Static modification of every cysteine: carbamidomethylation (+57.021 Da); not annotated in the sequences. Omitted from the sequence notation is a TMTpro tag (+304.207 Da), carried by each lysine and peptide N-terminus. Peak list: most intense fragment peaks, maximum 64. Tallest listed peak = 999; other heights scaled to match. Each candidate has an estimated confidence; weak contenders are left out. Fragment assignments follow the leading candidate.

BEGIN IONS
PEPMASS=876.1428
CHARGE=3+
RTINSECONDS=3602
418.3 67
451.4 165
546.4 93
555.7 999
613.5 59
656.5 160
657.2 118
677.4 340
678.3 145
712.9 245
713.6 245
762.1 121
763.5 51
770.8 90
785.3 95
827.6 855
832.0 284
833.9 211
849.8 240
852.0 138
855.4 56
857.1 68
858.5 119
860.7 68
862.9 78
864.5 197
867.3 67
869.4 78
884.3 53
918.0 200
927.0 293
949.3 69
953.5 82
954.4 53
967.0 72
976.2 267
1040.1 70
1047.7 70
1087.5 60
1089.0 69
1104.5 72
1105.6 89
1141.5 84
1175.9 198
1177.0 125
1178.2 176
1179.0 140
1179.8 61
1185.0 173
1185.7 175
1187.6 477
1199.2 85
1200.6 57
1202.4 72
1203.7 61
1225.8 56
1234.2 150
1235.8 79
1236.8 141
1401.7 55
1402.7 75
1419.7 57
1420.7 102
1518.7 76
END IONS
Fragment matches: 451.4 (y1 +K), 677.4 (y3 +PE), 555.7 (y4 2+ +K), 656.5 (y6 2+ +SD), 712.9 (y7 2+ +I), 770.8 (y8 2+ +D), 827.6 (y9 2+ +N), 884.3 (y10 2+ +L), 418.3 (b1 +L), 1087.5 (b7), 1202.4 (b8 +D), 1402.7 (b10 +IS), 1104.5 (b8-H3PO4), 1419.7 (b11-H3PO4), 678.3 (y3 isotope)
Best candidate: LTS[Phospho]SSLNDISDKPEK - long shot, 35%; else LTSSS[Phospho]LNDISDKPEK - long shot, 25%; else LTSS[Phospho]SLNDISDKPEK - long shot, 20%; else LT[Phospho]SSSLNDISDKPEK - long shot, 15%
Too few site-determining ions to place the modification firmly.
From protein: Electrogenic sodium bicarbonate cotransporter 1 (Slc4a4, O88343); Taxon: Mus musculus

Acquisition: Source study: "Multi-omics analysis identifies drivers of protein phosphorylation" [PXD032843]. Species: Mus musculus. Sample details: strain: Collaborative Cross strains (mixed in multiplex); material: kidney; treatment: fasted 6 hours; extract: Fe-NTA phosphopeptide enrichment; multiplexed samples: male and female mice of 58 Collaborative Cross strains plus pooled reference. The sample was digested using trypsin. Fragment ions were generated by CID. Fragment masses are of low resolution, good to about 0.5 m/z.